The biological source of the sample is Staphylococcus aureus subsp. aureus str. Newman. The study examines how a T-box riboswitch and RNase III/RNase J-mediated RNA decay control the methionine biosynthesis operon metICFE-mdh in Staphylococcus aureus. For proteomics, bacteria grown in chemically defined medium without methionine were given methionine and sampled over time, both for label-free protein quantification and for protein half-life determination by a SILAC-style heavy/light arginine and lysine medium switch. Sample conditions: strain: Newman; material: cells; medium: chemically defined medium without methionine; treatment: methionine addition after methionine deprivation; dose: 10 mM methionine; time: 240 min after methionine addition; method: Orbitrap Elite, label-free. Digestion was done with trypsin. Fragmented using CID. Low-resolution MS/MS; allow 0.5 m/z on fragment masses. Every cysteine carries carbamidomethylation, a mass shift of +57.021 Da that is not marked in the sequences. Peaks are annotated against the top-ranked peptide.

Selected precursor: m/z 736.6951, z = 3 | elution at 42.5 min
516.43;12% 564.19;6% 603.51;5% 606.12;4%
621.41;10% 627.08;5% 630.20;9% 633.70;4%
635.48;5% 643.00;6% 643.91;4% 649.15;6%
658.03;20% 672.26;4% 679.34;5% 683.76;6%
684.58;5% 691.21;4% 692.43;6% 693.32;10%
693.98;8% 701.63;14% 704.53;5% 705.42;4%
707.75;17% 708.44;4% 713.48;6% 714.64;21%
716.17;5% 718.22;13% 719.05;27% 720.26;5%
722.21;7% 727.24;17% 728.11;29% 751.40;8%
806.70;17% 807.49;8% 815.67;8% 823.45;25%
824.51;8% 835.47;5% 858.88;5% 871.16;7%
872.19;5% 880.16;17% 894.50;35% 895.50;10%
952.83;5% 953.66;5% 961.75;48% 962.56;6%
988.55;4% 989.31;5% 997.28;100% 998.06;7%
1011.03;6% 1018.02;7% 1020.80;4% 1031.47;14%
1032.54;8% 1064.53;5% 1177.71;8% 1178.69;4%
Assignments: {"y18++": 997.28, "y17++": 961.75, "y8": 894.50, "y7": 823.45, "b12++": 658.03, "y13++ or y19+++": 707.75, "y16++": 880.16, "y9": 1031.47, "y9++": 516.43, "b13++": 693.32, "y8 isotope": 895.50, "y11++": 630.20, "y15++": 815.67, "y14++": 751.40, "b11": 1177.71, "y9 isotope": 1032.54, "y7 isotope": 824.51, "b10": 1064.53, "y5": 603.51, "b11 isotope": 1178.69}
ID: SKAYEQSGVNIHAGYEAVER
How sure: secure, 99%
Mods: none
Molecular formula: C95H146N28O33
Monoisotopic mass: 2207.0607 Da
Bonds covered: 11 of 19
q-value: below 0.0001
Protein: Phosphoribosylformylglycinamidine cyclo-ligase (purM, A6QFS9)
Protein positions: 2-21
Measured neutral mass: 2207.063 Da